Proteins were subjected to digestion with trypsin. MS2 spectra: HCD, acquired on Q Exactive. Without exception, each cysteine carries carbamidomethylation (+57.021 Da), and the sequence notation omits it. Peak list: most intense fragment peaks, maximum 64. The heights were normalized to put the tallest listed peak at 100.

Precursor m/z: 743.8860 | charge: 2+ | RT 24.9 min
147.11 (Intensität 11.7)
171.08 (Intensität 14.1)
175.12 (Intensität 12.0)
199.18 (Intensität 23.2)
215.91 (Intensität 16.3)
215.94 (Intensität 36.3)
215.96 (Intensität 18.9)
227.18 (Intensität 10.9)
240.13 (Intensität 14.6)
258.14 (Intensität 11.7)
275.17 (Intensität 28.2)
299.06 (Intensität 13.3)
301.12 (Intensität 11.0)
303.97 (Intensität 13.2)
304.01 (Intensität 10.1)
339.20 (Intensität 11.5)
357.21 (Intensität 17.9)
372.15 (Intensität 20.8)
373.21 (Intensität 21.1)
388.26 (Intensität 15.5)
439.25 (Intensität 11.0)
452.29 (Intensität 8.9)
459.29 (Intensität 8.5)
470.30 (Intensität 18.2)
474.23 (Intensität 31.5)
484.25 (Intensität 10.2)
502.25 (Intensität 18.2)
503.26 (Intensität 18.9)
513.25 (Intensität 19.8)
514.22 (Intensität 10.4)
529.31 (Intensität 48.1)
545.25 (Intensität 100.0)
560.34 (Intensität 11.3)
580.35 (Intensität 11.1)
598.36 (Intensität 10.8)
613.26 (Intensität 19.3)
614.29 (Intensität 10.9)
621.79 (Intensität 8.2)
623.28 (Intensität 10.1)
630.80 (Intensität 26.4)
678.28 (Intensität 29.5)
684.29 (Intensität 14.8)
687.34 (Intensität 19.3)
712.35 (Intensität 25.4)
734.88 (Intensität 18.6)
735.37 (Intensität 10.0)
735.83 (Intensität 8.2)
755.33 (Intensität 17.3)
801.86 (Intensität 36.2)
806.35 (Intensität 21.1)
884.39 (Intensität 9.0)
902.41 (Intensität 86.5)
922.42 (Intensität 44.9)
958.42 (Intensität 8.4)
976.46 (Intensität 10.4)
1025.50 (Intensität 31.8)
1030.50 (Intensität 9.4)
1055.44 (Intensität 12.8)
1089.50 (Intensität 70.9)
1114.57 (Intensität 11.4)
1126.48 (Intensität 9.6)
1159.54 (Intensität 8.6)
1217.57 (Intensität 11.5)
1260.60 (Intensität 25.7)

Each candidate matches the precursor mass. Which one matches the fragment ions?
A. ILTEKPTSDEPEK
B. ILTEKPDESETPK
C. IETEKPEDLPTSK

A
The counts of b and y ions that match are 11 for A, 8 for B and 2 for C.

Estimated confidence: 99%
Peak annotations: y1 147.11 | a2 199.18 | b2 227.18 | y2-H2O 258.14 | y3 373.21 | b4-H2O 439.25 | y4-H2O 484.25 | y4 502.25 | y11-H2O(2+) 621.79 | y11(2+) 630.80 | y12(2+) 687.34 | prec-H2O(2+) 734.88 | prec-NH3(2+) 735.37 | y8-H2O 884.39 | y8 902.41 | y9 1030.50 | b10 1114.57 | y10 1159.54 | y11 1260.60